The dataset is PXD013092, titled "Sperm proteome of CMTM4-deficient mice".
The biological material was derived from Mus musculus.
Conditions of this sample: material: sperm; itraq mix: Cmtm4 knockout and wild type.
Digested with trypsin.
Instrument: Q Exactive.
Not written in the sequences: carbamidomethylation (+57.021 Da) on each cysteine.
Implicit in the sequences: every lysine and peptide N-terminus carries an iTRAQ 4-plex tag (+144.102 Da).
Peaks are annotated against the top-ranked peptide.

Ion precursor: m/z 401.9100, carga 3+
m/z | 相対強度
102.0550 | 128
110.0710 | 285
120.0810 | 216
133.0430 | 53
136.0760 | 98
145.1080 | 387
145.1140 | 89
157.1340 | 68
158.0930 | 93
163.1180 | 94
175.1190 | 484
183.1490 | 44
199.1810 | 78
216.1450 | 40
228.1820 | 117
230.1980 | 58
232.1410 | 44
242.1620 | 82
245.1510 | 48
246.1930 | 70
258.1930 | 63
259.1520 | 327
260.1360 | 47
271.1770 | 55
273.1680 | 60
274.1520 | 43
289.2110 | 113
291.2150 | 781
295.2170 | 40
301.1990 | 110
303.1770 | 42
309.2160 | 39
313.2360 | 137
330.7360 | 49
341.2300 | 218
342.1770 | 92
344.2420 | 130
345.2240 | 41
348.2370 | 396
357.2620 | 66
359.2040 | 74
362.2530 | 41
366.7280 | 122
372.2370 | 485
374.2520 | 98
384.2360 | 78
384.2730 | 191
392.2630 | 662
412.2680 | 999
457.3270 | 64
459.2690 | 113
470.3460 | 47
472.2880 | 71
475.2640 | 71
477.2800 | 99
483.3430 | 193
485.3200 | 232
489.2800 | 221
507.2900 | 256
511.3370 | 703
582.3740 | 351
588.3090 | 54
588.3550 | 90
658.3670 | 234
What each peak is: 291.2150 (y1) | 348.2370 (y2) | 477.2800 (y3) | 259.1520 (b1) | 372.2370 (b2) | 485.3200 (b3) | 459.2690 (y3-H2O) | 588.3090 (y4-H2O) | 344.2420 (a2) | 457.3270 (a3) | 102.0550 (imm. E) | 145.1080 (cleaved tag)
Proposed peptide: NIILEEGK
Confidence in the match: almost certain, 99%
Calculated monoisotopic mass: 1202.7114 Da | Mass error: -2.7 ppm | Explained intensity: 29% | Bond coverage: 6 of 7 | Taxon: Mus musculus | Observed mass: 1202.708 Da